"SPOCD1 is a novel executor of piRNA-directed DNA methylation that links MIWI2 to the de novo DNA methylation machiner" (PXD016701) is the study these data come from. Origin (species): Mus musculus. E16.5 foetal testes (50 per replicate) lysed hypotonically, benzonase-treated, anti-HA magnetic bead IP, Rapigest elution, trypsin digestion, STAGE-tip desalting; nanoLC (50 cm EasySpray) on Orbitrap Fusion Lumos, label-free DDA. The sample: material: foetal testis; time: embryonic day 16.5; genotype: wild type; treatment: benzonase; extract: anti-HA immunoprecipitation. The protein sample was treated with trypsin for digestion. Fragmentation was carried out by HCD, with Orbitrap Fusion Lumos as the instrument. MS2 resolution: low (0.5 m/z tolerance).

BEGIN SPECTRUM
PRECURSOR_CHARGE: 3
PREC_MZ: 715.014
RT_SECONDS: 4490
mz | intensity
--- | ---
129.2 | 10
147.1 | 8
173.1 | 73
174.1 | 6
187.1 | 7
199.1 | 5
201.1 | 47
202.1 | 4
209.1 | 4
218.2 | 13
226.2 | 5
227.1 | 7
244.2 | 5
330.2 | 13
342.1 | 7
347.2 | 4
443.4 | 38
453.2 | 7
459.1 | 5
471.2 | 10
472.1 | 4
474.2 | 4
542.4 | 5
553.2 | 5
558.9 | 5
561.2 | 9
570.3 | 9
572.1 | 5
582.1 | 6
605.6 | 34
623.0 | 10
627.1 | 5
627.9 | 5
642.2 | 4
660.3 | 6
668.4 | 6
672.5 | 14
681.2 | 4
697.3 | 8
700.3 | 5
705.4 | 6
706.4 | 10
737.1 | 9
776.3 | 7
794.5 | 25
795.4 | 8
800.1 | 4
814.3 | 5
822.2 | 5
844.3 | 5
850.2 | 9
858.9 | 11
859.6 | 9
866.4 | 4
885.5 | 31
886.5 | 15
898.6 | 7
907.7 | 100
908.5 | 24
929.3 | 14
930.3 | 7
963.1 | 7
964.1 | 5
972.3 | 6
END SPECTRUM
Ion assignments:
129.2 → y1-H2O+
147.1 → y1+
173.1 → a2+
201.1 → b2+
218.2 → y2+
330.2 → b3+
347.2 → y3+
443.4 → y8++
561.2 → y5+
605.6 → y16+++
623.0 → y11++
660.3 → y6+
672.5 → y12++
737.1 → y13++
794.5 → y14++
850.2 → y15-H2O++
858.9 → y15++
885.5 → y8+
886.5 → y8+ iso1
907.7 → y16++
Proposed peptide: SLEPEDEVEDDPKVTLEAK
Estimated probability: 99%
Modified residues: none
Elemental formula: C91H147N21O38
Backbone bonds with an ion: 13 of 18
From protein: T-box transcription factor TBX2 (Tbx2, Q60707)
Protein positions: 94-112
Measured neutral mass: 2142.020 Da